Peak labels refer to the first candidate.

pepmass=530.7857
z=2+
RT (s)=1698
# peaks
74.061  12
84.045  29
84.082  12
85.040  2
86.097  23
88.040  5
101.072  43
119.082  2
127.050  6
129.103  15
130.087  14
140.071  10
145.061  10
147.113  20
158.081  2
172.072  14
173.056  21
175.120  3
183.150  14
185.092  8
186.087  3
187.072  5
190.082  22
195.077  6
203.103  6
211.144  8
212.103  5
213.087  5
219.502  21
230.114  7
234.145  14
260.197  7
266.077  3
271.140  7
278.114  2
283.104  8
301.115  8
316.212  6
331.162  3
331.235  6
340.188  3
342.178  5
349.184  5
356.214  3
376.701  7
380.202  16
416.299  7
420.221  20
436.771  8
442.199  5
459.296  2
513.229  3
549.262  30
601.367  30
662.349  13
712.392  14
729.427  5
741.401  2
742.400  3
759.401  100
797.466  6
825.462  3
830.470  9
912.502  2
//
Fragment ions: 147.113: y1, 260.197: y2, 331.235: y3, 459.296: y4, 601.367: y6, 729.427: y7, 830.470: y8, 129.103: y1-H2O, 130.087: y1-NH3, 213.087: b2-H2O, 513.229: b5-H2O, 203.103: a2, 271.140: internal-QAA, 331.162: internal-TTQ, 342.178: internal-AAQA, 74.061: imm. T, 84.045: imm. E-H2O, 84.082: imm. K-NH3, 86.097: imm. L/I, 101.072: imm. Q
Suggested sequence: ETTQAAQALK
ID confidence: almost certain
PTMs: none | Monoisotopic mass: 1059.5560 Da | Source protein: Transcription factor BTF3 (uncNacbeta, Q9VPR2) | Residues: 245-254 | Precursor neutral mass: 1059.557 Da | Residues whose order the peaks leave open: E1-T2
Probable co-eluting peptide: DGQPLEASSR (2+, m/z 530.26): 173.056: b2, 175.120: y1, 301.115: b3, 349.184: y3, 420.221: y4, 549.262: y5, 662.349: y6, 759.401: y7

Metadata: Species sampled: Drosophila melanogaster. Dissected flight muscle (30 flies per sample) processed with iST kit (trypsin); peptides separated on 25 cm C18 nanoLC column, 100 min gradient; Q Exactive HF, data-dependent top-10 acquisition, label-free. Sample conditions: material: flight muscle. Proteins were proteolysed with trypsin. Fragmentation was carried out by HCD, with Q Exactive HF as the instrument.